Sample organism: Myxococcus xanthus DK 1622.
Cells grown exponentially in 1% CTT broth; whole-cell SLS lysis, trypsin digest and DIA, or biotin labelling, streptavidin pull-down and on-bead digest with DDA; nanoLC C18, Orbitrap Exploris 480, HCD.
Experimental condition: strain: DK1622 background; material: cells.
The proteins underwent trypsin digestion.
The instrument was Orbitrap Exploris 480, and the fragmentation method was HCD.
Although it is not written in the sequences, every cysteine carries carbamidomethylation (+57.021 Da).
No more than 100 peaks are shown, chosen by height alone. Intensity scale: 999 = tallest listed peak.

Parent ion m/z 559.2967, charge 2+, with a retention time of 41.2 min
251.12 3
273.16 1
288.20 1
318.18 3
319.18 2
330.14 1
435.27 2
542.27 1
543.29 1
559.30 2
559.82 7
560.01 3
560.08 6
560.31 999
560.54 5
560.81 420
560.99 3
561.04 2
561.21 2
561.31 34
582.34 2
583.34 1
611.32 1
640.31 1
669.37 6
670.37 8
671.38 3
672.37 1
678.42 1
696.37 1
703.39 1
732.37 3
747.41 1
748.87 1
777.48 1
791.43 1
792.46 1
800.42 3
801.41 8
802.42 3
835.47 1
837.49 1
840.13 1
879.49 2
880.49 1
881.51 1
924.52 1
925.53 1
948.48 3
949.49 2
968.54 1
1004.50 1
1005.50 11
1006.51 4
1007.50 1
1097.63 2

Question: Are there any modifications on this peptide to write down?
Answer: No modifications to list.

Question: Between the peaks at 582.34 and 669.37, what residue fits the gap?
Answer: gap=87.03; residue=serine (S); residue mass=87.03

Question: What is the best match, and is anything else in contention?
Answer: LGFMSFFIR (near certain)

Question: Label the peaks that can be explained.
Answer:
y2+	288.20
b3+	318.18
b3+ isotope	319.18
y3+	435.27
precursor++	559.30
y4+	582.34
y4+ isotope	583.34
y5+	669.37
y6+	800.42
y8+	1004.50

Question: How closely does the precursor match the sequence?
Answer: The m/z calculates to 559.2968, so the error is -0.2 ppm.

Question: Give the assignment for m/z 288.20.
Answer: What appears at m/z 288.20 is y2+, namely the last 2 residues (IR), charge 1+.

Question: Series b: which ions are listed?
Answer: b3.